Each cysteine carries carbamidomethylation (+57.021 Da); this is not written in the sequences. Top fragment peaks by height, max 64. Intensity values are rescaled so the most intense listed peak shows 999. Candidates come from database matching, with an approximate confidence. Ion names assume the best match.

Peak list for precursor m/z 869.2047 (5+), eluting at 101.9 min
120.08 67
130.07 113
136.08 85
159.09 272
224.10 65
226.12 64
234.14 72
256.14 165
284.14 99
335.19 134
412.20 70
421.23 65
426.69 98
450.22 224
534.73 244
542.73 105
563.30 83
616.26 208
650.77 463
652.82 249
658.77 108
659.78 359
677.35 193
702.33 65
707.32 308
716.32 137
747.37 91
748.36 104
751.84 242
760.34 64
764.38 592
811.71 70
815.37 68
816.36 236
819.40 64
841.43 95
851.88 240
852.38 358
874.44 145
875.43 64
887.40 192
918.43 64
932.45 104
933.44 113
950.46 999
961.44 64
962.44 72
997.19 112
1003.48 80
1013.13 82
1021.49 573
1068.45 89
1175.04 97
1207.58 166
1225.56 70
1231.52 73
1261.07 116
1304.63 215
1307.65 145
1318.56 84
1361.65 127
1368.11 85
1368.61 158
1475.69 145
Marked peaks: none
Best candidate: not identified
Observed mass: 4340.987 Da

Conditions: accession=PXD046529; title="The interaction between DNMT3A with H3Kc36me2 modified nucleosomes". Source species: Homo sapiens. Sample details: material: recombinant DNMT3A1 (1-427) in complex with H3Kc36me2 nucleosomes; treatment: EDC/sulfo-NHS cross-linking; extract: gel bands above DNMT3A1 1-427, tryptic digest. The digest was prepared with trypsin. Note that the instrument was Orbitrap Fusion Lumos.